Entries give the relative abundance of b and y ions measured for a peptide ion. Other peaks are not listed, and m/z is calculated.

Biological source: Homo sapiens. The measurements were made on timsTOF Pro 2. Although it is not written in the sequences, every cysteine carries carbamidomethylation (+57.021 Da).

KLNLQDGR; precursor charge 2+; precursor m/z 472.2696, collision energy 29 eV
347.17 435 = y3 / 475.23 758 = y4 / 588.31 870 = y5 /
702.35 999 = y6 / 712.40 467 = b6 / 815.44 774 = y7

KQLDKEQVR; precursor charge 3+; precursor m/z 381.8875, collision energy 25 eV
257.16 227 = b2 / 274.19 581 = y2 / 330.20 663 = y5(2+) /
387.71 518 = y6(2+) / 402.25 999 = y3 / 435.74 272 = b7(2+) /
485.27 381 = b4 / 531.29 772 = y4 / 659.38 481 = y5 /
774.41 554 = y6 / 887.49 281 = y7

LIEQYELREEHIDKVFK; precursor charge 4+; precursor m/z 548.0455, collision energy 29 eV
294.18 976 = y2 / 393.25 279 = y3 / 521.34 360 = y4 /
650.85 372 = y10(2+) / 707.40 256 = y11(2+) / 749.46 999 = y6 /
771.92 546 = y12(2+) / 982.00 627 = y15(2+)

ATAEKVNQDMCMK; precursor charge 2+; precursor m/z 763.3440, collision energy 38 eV
373.17 139 = b4 / 501.27 974 = b5 / 569.22 999 = y4 /
600.34 190 = b6 / 684.25 152 = y5 / 714.38 291 = b7 /
812.31 721 = y6 / 926.35 835 = y7 / 1153.52 936 = y9 /
1282.56 417 = y10 / 1454.64 126 = y12

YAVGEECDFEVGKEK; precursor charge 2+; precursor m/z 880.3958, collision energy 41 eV
461.27 558 = y4 / 560.34 999 = y5 / 836.45 623 = y7 /
1111.51 779 = y9 / 1426.62 597 = y12

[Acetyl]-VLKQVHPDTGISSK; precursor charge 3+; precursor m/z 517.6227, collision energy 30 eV
321.18 804 = y3 / 434.26 731 = y4 / 471.24 280 = y9(2+) /
480.27 999 = b8(2+) / 491.28 828 = y5 / 511.32 134 = b4 /
592.33 134 = y6 / 707.36 487 = y7 / 804.41 134 = y8 /
941.47 853 = y9 / 1040.54 122 = y10 / 1168.60 634 = y11

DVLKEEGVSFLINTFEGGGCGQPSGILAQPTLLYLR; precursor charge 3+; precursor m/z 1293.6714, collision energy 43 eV
564.35 999 = y4 / 677.43 220 = y5 / 771.46 252 = y14(2+) /
875.53 110 = y7 / 1029.54 252 = y20(2+) / 1167.60 132 = y22(2+) /
1169.55 252 = b22(2+) / 1187.71 121 = y10 / 1217.64 406 = b11 /
1218.12 472 = y23(2+) / 1330.73 121 = b12 / 1346.65 110 = b26(2+) /
1403.19 121 = b27(2+) / 1444.77 132 = b13 / 1502.74 615 = b29(2+) /
1505.28 582 = y28(2+) / 1541.91 121 = y14

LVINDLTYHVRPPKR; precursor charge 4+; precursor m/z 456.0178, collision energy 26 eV
376.75 422 = y6(2+) / 445.28 141 = y7(2+) / 497.32 760 = y4 /
526.81 689 = y8(2+) / 577.33 281 = y9(2+) / 633.88 760 = y10(2+) /
691.39 774 = y11(2+) / 748.41 338 = y12(2+) / 752.49 999 = y6

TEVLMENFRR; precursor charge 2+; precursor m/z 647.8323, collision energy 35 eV
231.10 454 = b2 / 330.17 999 = b3 / 331.22 295 = y2 /
443.25 488 = b4 / 478.29 125 = y3 / 592.33 715 = y4 /
721.37 284 = y5 / 852.41 511 = y6 / 964.44 114 = b8 /
965.50 114 = y7 / 1064.57 522 = y8 / 1120.55 272 = b9

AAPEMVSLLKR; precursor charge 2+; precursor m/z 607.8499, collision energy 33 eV
303.21 456 = y2 / 529.38 403 = y4 / 616.41 824 = y5 /
715.48 946 = y6 / 846.52 999 = y7 / 975.57 579 = y8 /
1072.62 946 = y9

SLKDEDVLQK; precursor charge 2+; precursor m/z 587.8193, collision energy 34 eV
275.17 621 = y2 / 388.26 301 = y3 / 444.25 562 = b4 /
487.32 378 = y4 / 573.29 543 = b5 / 602.35 999 = y5 /
688.31 359 = b6 / 731.39 475 = y6 / 787.38 582 = b7 /
846.42 824 = y7 / 900.47 213 = b8 / 974.52 970 = y8

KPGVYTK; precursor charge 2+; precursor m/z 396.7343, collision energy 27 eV
382.24 938 = b4 / 411.22 615 = y3 / 510.29 999 = y4 /
567.31 768 = y5 / 646.36 338 = b6 / 664.37 369 = y6

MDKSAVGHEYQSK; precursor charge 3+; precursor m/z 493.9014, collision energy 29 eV
396.19 723 = y6(2+) / 462.20 171 = b4 / 474.23 329 = y8(2+) /
478.22 999 = b9(2+) / 525.27 868 = y4 / 553.27 342 = y10(2+) /
559.75 394 = b10(2+) / 632.31 329 = b6 / 654.31 762 = y5 /
689.33 131 = b7 / 791.37 815 = y6 / 826.39 460 = b8 /
848.39 579 = y7 / 1018.50 565 = y9 / 1105.53 315 = y10 /
1118.49 289 = b10

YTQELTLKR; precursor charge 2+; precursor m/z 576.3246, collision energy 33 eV
265.12 298 = b2 / 303.21 135 = y2 / 393.18 85 = b3 /
416.30 272 = y3 / 517.35 968 = y4 / 522.22 69 = b4 /
630.43 999 = y5 / 635.30 119 = b5 / 759.47 755 = y6 /
887.53 636 = y7 / 988.58 320 = y8